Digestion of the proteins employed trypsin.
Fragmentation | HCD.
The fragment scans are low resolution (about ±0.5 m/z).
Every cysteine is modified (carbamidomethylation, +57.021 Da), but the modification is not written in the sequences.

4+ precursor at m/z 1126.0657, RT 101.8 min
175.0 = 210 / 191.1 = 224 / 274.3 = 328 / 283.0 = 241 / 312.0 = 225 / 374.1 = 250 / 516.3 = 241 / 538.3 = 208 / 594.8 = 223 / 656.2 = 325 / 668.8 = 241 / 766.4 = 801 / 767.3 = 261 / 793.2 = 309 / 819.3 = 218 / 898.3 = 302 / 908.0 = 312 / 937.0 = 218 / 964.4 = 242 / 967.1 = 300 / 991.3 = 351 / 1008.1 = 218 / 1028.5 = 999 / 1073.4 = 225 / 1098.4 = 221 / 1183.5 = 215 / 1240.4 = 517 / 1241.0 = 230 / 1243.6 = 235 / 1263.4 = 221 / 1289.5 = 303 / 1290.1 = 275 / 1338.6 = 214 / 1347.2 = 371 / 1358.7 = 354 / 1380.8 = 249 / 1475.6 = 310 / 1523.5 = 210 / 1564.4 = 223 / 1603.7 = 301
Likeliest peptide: no confident match
Measured neutral mass: 4500.234 Da